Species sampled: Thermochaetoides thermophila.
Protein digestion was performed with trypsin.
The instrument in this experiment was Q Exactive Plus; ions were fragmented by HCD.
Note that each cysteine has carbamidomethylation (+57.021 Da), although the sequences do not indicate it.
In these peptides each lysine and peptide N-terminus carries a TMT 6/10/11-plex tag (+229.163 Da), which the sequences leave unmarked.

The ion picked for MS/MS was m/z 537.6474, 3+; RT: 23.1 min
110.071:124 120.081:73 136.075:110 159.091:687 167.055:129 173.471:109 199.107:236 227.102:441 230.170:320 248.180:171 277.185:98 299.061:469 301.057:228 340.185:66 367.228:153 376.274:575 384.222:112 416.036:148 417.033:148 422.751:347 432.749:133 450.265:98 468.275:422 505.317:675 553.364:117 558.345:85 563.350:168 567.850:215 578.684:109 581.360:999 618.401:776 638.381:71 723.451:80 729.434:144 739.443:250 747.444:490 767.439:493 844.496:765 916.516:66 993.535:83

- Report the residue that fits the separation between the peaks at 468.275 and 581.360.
  The distance between the peaks is 113.085, which fits the residue mass of leucine or isoleucine (L/I), 113.084.

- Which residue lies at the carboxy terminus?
  Lysine [K].

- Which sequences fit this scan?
  HTLWPEIEK
Est. probability: 99%

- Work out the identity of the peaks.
  376.274 -> y_1 | 505.317 -> y_2 | 618.401 -> y_3 | 747.444 -> y_4 | 844.496 -> y_5 | 422.751 -> y_5^2 | 367.228 -> b_1 | 468.275 -> b_2 | 581.360 -> b_3 | 767.439 -> b_4 | 384.222 -> b_4^2 | 432.749 -> b_5^2 | 993.535 -> b_6 | 729.434 -> y_4-H2O | 450.265 -> b_2-H2O | 563.350 -> b_3-H2O | 553.364 -> a_3 | 739.443 -> a_4 | 199.107 -> int PE-CO | 227.102 -> int PE | 340.185 -> int PEI | 110.071 -> H immonium | 159.091 -> W immonium | 230.170 -> intact tag